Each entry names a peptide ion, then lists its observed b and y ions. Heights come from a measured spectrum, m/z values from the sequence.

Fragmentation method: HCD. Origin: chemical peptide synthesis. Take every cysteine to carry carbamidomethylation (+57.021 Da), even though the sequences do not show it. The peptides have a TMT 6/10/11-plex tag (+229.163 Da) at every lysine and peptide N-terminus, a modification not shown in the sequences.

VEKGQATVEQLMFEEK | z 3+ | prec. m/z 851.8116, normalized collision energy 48
329.239|55 b1
376.276|88 y1
408.273|13 b3^2
436.784|18 b4^2
458.281|52 b2
500.813|100 b5^2
505.318|47 y2
536.332|71 b6^2
586.856|72 b7^2
634.361|27 y3
636.390|20 b8^2
700.911|25 b9^2
764.940|9 b10^2
781.429|22 y4
815.539|12 b3
872.561|6 b4
912.470|9 y5
1000.619|14 b5
1025.554|3 y6
1071.656|7 b6
1172.704|5 b7

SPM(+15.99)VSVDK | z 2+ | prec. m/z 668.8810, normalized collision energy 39
317.202|100 b1
376.276|88 y1
491.303|22 y2
510.783|7 y7^2
561.290|3 b3
590.371|13 y3
660.359|6 b4
677.403|33 y4
747.391|2 b5
776.472|13 y5
846.459|1 b6
923.507|1 y6
961.486|3 b7
1020.560|5 y7

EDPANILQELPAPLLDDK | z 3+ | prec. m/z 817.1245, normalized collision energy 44
359.213|7 b1
376.276|41 y1
465.279|2 y6^2
474.240|60 b2
491.303|20 y2
571.292|12 b3
606.330|15 y3
642.330|23 b4
719.414|16 y4
756.373|100 b5
832.498|5 y5
869.457|33 b6
929.551|17 y6
982.541|14 b7
1000.588|4 y7
1097.640|13 y8
1110.599|3 b8
1239.642|3 b9

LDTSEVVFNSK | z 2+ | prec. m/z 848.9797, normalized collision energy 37
343.254|33 b1
376.276|32 y1
458.281|92 b2
463.308|38 y2
559.329|20 b3
577.351|38 y3
646.361|21 b4
724.419|54 y4
775.404|100 b5
823.488|33 y5
874.472|73 b6
922.556|16 y6
973.540|50 b7
1051.599|7 y7
1120.609|14 b8
1138.631|9 y8
1234.652|9 b9
1239.678|12 y9
1321.684|3 b10
1354.705|9 y10

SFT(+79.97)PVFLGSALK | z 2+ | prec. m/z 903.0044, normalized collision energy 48
317.202|100 b1
376.276|56 y1
464.271|33 b2
489.360|19 y2
560.397|9 y3
647.429|8 y4
704.450|14 y5
817.534|6 y6
964.603|4 y7
1160.724|2 y9

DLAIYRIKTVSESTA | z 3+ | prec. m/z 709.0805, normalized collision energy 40
191.103|52 y2
278.135|4 y3
345.197|100 b1
458.281|40 b2
481.287|15 b6^2
529.318|92 b3
642.402|67 b4
716.458|4 b8^2
766.982|6 b9^2
805.466|15 b5
816.516|4 b10^2
834.480|6 y13^2
860.032|4 b11^2
891.022|15 y14^2
924.553|4 b12^2
961.567|4 b6
968.069|4 b13^2
1164.667|2 y9

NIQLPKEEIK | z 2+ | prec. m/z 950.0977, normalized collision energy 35
344.213|56 b1
376.276|34 y1
457.297|41 b2
489.360|19 y2
576.879|3 b6^2
585.356|100 b3
601.381|34 y6^2
618.402|13 y3
641.400|4 b7^2
657.924|11 y7^2
698.440|50 b4
705.922|14 b8^2
721.953|6 y8^2
747.445|9 y4
762.464|7 b9^2
778.495|9 y9^2
1104.703|3 y5
1152.750|4 b6
1201.756|54 y6
1281.793|5 b7
1314.840|11 y7
1410.836|4 b8
1442.898|5 y8
1523.920|2 b9
1555.982|3 y9

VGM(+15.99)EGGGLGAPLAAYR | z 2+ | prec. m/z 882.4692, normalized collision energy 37
175.119|100 y1
329.239|95 b1
338.182|17 y2
386.260|54 b2
409.219|18 y3
480.257|18 y4
533.295|9 b3
593.341|4 y5
662.338|7 b4
690.393|46 y6
719.360|2 b5
761.430|14 y7
776.381|3 b6
818.452|32 y8
833.402|19 b7
931.536|9 y9
946.487|5 b8
988.557|13 y10
1003.508|9 b9
1045.579|18 y11
1074.545|24 b10
1102.600|65 y12
1171.598|5 b11
1231.643|29 y13
1284.682|1 b12
1355.719|2 b13
1435.700|3 y15
1589.819|2 b15